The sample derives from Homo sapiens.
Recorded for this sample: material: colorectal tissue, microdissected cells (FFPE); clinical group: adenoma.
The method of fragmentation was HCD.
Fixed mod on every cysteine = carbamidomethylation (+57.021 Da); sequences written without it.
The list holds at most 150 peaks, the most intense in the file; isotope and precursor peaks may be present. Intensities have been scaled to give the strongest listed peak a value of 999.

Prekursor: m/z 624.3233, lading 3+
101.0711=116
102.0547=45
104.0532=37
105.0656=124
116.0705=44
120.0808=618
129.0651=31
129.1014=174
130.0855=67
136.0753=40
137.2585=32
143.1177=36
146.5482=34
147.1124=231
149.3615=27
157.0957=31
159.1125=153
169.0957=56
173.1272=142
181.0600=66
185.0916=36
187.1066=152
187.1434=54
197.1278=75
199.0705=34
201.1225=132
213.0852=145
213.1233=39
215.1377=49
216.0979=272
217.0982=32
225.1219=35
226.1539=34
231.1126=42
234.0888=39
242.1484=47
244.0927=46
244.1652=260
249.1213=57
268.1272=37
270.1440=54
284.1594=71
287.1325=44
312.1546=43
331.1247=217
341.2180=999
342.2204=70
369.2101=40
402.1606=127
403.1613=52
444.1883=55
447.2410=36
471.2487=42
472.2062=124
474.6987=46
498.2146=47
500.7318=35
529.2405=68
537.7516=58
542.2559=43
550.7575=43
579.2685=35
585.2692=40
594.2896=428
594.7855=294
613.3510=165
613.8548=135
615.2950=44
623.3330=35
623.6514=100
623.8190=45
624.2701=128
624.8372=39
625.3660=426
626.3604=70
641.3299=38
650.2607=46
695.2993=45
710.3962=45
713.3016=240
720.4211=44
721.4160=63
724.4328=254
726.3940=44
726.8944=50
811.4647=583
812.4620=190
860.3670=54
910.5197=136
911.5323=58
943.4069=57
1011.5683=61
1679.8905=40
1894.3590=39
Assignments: 147.1124 -> y1, 244.1652 -> y2, 341.2180 -> y3, 724.4328 -> y7, 811.4647 -> y8, 910.5197 -> y9, 1011.5683 -> y10, 216.0979 -> b2, 331.1247 -> b3, 402.1606 -> b4, 713.3016 -> b7, 860.3670 -> b8, 129.1014 -> y1-18, 130.0855 -> y1-17, 226.1539 -> y2-18, 726.3940 -> y14-18^2, 726.8944 -> y14-17^2, 199.0705 -> b2-17, 695.2993 -> b7-18, 943.4069 -> b9-18, 157.0957 -> int(VG), 159.1125 -> int(VS-28), 169.0957 -> int(AP), 173.1272 -> int(TV-28), 185.0916 -> int(PD-28), 187.1066 -> int(VS), 201.1225 -> int(TV), 213.0852 -> int(PD), 231.1126 -> int(FT-18), 244.0927 -> int(QD), 249.1213 -> int(FT), 312.1546 -> int(PDV), 101.0711 -> imm(Q), 120.0808 -> imm(F), 342.2204 -> y3 isotope, 403.1613 -> b4 isotope, 812.4620 -> y8 isotope
Leading candidate: SQDAPDVFTVSVGNLPPK, probability 99%
Formula: C83H131N21O28 | Calculated mass: 1869.9472 Da | Precursor error: +0.4 ppm | Matched intensity: 60% | Species: Homo sapiens | Measured neutral mass: 1869.948 Da